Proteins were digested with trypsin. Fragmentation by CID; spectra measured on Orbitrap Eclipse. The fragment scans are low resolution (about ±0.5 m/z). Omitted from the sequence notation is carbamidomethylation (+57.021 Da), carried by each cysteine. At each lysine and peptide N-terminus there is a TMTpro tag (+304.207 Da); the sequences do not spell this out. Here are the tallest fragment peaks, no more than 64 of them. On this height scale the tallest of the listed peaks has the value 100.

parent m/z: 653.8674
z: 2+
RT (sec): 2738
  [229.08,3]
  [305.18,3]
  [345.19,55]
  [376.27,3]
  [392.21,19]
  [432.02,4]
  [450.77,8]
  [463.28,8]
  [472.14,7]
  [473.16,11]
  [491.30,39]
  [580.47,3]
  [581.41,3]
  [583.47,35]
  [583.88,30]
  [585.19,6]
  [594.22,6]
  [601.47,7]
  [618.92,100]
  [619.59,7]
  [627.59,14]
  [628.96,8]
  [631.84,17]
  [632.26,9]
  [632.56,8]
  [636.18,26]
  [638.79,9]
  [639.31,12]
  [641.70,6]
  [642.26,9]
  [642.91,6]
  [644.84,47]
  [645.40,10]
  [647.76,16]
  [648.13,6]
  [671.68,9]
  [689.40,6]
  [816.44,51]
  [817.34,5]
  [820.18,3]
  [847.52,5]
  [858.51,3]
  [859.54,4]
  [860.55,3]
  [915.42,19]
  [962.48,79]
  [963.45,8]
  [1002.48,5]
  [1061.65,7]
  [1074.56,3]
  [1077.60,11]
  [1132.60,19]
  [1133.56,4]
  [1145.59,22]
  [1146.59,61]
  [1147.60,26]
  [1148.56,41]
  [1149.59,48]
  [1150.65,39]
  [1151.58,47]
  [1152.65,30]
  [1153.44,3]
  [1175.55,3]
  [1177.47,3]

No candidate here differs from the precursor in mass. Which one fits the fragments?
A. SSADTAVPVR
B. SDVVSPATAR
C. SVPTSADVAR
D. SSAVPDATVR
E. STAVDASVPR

C. b and y ions matched in the spectrum: 4 for A, 4 for B, 10 for C, 3 for D and 4 for E.

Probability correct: 99%
Assignments:
- 345.19: y3 +VAR
- 816.44: y8
- 915.42: y9 +V
- 392.21: b1 +S
- 491.30: b2 +V
- 689.40: b4 +PT
- 847.52: b6 +SA
- 962.48: b7 +D
- 1061.65: b8 +V
- 1132.60: b9 +A
- 229.08: y2-NH3
- 473.16: b2-H2O
- 463.28: a2
- 644.84: prec-H2O^2+
- 817.34: y8 iso1
- 963.45: b7 iso1
- 1133.56: b9 iso1